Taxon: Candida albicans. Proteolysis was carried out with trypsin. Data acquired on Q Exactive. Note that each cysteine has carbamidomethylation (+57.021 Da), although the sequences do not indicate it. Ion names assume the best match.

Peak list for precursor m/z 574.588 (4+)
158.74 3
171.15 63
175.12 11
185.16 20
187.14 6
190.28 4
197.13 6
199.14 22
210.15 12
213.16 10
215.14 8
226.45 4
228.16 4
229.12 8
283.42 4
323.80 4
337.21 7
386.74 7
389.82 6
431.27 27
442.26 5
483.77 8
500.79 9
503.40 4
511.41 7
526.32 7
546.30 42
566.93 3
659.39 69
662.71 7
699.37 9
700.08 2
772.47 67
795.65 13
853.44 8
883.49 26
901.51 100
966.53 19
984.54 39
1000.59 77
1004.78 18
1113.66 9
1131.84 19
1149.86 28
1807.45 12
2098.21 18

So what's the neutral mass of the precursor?
A neutral mass of 2294.323 Da follows from (m/z − 1.00728) × 4.

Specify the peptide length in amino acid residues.
Peptide length = 20 residues.

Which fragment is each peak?
- 901.51: y7
- 1000.59: y8
- 659.39: y5
- 772.47: y6
- 171.15: a2
- 546.30: y4
- 431.27: y3
- 883.49: y7-H2O
- 199.14: b2
- 185.16: internal-VL-CO
- 175.12: y1
- 213.16: internal-VL
- 1113.66: y9
- 500.79: y8^2+
- 215.14: internal-TI
- 229.12: internal-VE
- 526.32: b5
- 386.74: y6^2+
- 187.14: internal-TI-CO
- 197.13: internal-TI-H2O
- 442.26: y7-H2O^2+

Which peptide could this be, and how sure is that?
VVLVDNKELATIVEIIDQKR 99%

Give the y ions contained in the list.
y1, y3, y4, y5, y6, y7, y8 and y9.

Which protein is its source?
Large ribosomal subunit protein eL14 (RPL14, A0A1D8PFL9), residues 18 to 37.

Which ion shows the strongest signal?
That peak, m/z 901.51, is y7: the last 7 residues (EIIDQKR), charge 1+.